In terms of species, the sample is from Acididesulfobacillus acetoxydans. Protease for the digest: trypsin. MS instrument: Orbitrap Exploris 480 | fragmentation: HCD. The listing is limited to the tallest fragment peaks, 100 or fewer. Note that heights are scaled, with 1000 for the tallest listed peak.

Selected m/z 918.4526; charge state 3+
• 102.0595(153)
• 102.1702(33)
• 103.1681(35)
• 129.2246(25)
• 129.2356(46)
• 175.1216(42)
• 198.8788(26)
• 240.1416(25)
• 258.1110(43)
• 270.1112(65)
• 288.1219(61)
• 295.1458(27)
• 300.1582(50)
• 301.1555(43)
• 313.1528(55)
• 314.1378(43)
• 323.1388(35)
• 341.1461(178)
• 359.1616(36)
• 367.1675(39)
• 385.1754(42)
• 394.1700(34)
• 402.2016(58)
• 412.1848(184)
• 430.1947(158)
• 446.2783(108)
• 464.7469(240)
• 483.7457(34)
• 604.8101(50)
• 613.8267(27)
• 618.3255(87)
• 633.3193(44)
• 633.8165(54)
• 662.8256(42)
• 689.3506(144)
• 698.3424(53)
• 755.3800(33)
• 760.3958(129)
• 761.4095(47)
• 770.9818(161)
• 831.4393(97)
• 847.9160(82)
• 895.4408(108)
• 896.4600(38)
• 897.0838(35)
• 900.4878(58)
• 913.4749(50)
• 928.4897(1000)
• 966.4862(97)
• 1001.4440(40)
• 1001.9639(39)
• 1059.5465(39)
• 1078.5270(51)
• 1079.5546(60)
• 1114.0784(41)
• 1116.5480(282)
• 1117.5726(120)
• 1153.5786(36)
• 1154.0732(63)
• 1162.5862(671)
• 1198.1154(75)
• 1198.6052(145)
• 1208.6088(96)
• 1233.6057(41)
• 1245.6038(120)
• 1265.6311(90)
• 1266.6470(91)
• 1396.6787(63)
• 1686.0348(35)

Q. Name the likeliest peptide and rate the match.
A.
#1 EGTAAPAGGRAQAGEALEGMPAAAGDSLAR: 0.99

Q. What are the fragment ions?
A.
175.1216 → y1
258.1110 → internal AGE
270.1112 → b3-H2O
288.1219 → b3
300.1582 → internal LEG
301.1555 → y6-NH3^2
341.1461 → b4-H2O
359.1616 → b4
402.2016 → a5
412.1848 → b5-H2O
430.1947 → b5
446.2783 → y4
464.7469 → y10^2
618.3255 → y6
662.8256 → b15^2
689.3506 → y7
698.3424 → b16^2
760.3958 → y8
831.4393 → y9
847.9160 → b19^2
928.4897 → y10
1059.5465 → y11
1078.5270 → y23^2
1114.0784 → y24^2
1116.5480 → y12
1153.5786 → y25-H2O^2
1154.0732 → y25-NH3^2
1162.5862 → y25^2
1198.1154 → y26^2
1233.6057 → y27^2
1245.6038 → y13

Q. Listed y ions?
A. y1, y4, y6, y7, y8, y9, y10, y11, y12, y13, y23, y24, y25, y26 and y27.

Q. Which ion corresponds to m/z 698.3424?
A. Assignment for m/z 698.3424: b16^2, i.e. the first 16 residues (EGTAAPAGGRAQAGEA), charge 2+.

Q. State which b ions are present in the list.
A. b3, b4, b5, b15, b16 and b19.

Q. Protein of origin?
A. Valine--tRNA ligase (valS, A0A8S0XA20), residues 667 to 696.